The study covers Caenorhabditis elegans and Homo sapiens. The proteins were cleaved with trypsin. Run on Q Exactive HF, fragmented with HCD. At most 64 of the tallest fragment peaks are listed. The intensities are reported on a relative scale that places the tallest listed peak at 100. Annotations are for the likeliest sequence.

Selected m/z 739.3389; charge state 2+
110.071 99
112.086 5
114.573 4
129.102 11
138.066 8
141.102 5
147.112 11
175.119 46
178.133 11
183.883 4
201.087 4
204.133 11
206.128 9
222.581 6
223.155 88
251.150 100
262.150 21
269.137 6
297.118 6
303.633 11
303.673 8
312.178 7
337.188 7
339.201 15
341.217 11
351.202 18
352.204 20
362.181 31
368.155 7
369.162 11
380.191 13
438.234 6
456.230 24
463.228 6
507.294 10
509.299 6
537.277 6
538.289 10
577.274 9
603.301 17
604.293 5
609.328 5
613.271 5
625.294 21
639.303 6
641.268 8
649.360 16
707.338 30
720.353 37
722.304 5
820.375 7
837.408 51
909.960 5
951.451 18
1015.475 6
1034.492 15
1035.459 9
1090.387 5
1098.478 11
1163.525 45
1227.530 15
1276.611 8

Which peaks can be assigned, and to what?
- imm(H), 110.071
- imm(R-NH3), 112.086
- y1+, 175.119
- a2+, 223.155
- b2+, 251.150
- y2+, 312.178
- b3-H2O+, 362.181
- b3+, 380.191
- y4+, 456.230
- b4-CH4SO+, 463.228
- b5-CH4SO+, 577.274
- y5+, 603.301
- a5+, 613.271
- b5+, 641.268
- precursor-CH4SO++, 707.338
- y7-NH3+, 820.375
- y7+, 837.408
- y8+, 951.451
- b9-CH4SO+, 1015.475
- y9-CH4SO+, 1034.492
- y9+, 1098.478
- y10-CH4SO+, 1163.525
- y10+, 1227.530
- y11-CH4SO+, 1276.611

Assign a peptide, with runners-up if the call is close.
HLEM[Oxidation]NPHFGSHR, very strong, 99%